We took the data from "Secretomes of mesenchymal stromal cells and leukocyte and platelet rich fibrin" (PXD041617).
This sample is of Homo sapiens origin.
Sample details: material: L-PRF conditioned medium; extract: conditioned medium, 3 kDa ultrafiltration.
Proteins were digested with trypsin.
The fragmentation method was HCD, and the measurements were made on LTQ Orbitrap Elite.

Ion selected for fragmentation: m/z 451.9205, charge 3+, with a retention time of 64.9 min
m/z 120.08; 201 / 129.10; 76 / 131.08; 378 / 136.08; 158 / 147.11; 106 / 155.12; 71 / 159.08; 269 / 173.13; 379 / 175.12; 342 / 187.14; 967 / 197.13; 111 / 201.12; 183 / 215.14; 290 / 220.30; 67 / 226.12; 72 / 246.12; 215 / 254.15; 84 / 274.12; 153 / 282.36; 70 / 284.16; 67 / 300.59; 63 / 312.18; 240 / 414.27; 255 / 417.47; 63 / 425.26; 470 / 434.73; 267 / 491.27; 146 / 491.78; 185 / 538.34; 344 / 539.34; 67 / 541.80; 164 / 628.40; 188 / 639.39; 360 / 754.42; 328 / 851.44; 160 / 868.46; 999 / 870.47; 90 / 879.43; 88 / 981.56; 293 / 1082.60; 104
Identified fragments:
a2: 131.08
b2: 159.08
internal-SL-CO: 173.13
y1: 175.12
internal-LT-CO: 187.14
internal-LT-H2O: 197.13
internal-SL: 201.12
internal-LT: 215.14
b3-H2O: 254.15
y2: 312.18
y3: 425.26
y7^2+: 434.73
y8^2+: 491.27
y4: 538.34
y9^2+: 541.80
y5: 639.39
y6: 754.42
y7-NH3: 851.44
y7: 868.46
y9: 1082.60
Top candidate: ASLTLNDTLLHR [very strong, 99%]
Modified residues: none; Chemical formula: C58H100N18O19; Theoretical neutral mass: 1352.7412 Da; Precursor mass error: -1.1 ppm; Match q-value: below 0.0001; Source protein: Calpain-1 catalytic subunit (CAPN1, P07384); Position in protein: 122-133; Organism: Homo sapiens